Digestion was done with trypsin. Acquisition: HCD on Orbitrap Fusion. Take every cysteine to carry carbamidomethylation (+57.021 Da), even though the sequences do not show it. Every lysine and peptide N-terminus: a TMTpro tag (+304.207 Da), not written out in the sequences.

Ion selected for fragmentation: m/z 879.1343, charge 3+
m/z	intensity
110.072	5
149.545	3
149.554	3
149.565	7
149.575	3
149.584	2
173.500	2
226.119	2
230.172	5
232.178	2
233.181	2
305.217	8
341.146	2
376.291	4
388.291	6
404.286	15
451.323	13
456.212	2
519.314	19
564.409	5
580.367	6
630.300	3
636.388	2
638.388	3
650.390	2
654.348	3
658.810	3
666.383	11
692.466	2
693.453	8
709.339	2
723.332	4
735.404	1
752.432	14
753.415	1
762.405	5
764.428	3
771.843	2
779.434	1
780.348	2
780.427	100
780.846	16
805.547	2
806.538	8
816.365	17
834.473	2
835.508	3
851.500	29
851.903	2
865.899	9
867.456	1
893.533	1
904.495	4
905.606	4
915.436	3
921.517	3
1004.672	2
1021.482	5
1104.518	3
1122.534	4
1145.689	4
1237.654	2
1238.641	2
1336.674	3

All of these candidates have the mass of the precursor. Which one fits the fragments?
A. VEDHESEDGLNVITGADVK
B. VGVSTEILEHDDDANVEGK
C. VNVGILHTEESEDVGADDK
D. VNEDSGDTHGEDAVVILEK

The answer is VNEDSGDTHGEDAVVILEK, option D. Matched fragment ions of the b and y series: 3 for A, 3 for B, 2 for C and 17 for D.

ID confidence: fairly confident, 90%
Ion assignments: b13²⁺ (816.365), b12²⁺ (780.846), b1 (404.286), y1 (451.323), b14²⁺ (865.899), cleaved tag (305.217), y4 (806.538), y3 (693.453), y2 (580.367), b7 (1021.482), b4 (762.405), H immonium (110.072), y5 (905.606), a1 (376.291), b8 (1122.534), b11²⁺ (723.332), b15²⁺ (915.436), b10²⁺ (658.810), b9²⁺ (630.300), b8-H2O (1104.518), b12-H2O²⁺ (771.843), y6 (1004.672)